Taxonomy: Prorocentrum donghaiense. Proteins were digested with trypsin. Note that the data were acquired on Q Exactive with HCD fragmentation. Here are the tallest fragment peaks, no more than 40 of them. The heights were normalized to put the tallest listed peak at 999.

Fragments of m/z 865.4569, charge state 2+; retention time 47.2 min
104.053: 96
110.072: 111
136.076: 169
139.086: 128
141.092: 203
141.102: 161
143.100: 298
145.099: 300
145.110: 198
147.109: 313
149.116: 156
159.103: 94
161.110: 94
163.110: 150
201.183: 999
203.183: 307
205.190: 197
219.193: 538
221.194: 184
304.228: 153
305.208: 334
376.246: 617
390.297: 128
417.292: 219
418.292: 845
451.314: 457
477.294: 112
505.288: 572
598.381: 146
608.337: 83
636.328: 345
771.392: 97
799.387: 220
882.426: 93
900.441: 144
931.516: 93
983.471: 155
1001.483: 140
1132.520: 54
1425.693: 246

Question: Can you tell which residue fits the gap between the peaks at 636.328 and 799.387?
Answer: The gap amounts to 163.059; the matching residue is tyrosine (Y) at residue mass 163.063.

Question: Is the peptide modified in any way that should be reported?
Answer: Yes. What should be reported: an iTRAQ 8-plex tag on the N-terminus and an iTRAQ 8-plex tag on K9.

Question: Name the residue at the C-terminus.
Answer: Lysine [K].

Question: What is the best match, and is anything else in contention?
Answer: (itraq8)-AEMYTTMFK(itraq8) 0.99

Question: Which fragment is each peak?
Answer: 376.246 = b1; 505.288 = b2; 451.314 = y1; 636.328 = b3; 305.208 = intact tag; 799.387 = b4; 136.076 = imm(Y); 983.471 = b6-H2O; 598.381 = y2; 900.441 = b5; 1001.483 = b6; 477.294 = a2; 771.392 = a4; 104.053 = imm(M); 931.516 = y5; 882.426 = b5-H2O; 608.337 = a3; 1132.520 = b7

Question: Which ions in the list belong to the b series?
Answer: b1, b2, b3, b4, b5, b6 and b7.

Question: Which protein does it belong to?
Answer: Uncharacterized protein (PCOR1329_LOCUS47533, A0ABN9UD79, Prorocentrum cordatum), residues 57 to 65.

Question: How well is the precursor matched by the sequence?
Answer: The calculated m/z comes out at 865.4593, for an error of -2.8 ppm.